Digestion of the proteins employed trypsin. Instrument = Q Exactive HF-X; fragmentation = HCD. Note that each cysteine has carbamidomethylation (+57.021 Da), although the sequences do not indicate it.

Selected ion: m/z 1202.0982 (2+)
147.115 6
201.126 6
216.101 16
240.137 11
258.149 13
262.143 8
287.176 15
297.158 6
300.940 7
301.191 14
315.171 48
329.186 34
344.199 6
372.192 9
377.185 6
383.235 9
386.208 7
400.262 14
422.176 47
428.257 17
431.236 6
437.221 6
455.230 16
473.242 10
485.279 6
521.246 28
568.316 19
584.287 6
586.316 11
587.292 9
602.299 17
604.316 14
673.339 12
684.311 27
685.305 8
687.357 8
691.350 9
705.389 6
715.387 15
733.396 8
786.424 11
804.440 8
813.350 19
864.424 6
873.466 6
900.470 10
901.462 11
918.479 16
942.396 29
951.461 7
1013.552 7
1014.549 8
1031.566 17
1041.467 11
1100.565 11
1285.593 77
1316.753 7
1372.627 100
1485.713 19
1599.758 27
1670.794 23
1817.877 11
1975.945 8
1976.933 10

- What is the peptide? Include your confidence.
  ISGAVGTFANISPFVEEYVCDK, probability 0.99

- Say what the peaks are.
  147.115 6 y1
201.126 6 b2
216.101 16 int. SGA
240.137 11 b3-H2O
258.149 13 b3
262.143 8 y2
287.176 15 ?
297.158 6 int. NIS-H2O
300.940 7 ?
301.191 14 a4
315.171 48 int. NIS
329.186 34 b4
344.199 6 int. PFV
372.192 9 ?
377.185 6 int. GTFA
383.235 9 ?
386.208 7 int. ANIS
400.262 14 a5
422.176 47 y3
428.257 17 b5
431.236 6 int. SPFV
437.221 6 ?
455.230 16 ?
473.242 10 int. PFVE
485.279 6 b6
521.246 28 y4
568.316 19 b7-H2O
584.287 6 ?
586.316 11 ?
587.292 9 ?
602.299 17 ?
604.316 14 ?
673.339 12 ?
684.311 27 y5
685.305 8 ?
687.357 8 ?
691.350 9 ?
705.389 6 ?
715.387 15 b8-H2O
733.396 8 b8
786.424 11 b9-H2O
804.440 8 b9
813.350 19 y6
864.424 6 ?
873.466 6 ?
900.470 10 b10-H2O
901.462 11 b10-NH3
918.479 16 b10
942.396 29 y7
951.461 7 ?
1013.552 7 b11-H2O
1014.549 8 b11-H2O iso1
1031.566 17 b11
1041.467 11 y8
1100.565 11 ?
1285.593 77 y10
1316.753 7 ?
1372.627 100 y11
1485.713 19 y12
1599.758 27 y13
1670.794 23 y14
1817.877 11 y15
1975.945 8 y17
1976.933 10 y17 iso1

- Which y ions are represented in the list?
  y1, y2, y3, y4, y5, y6, y7, y8, y10, y11, y12, y13, y14, y15 and y17.

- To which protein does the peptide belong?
  Adenylosuccinate lyase (purB, A0AAW8R9B3, Carnobacterium divergens), residues 180 to 201; the same sequence is also encoded elsewhere (other genes: 1).

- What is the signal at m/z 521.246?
  The peak at m/z 521.246 is assigned to y4, which represents the last 4 residues (VCDK), charge 1+.

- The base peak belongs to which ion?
  For m/z 1372.627, the assignment is y11: the last 11 residues (SPFVEEYVCDK), charge 1+.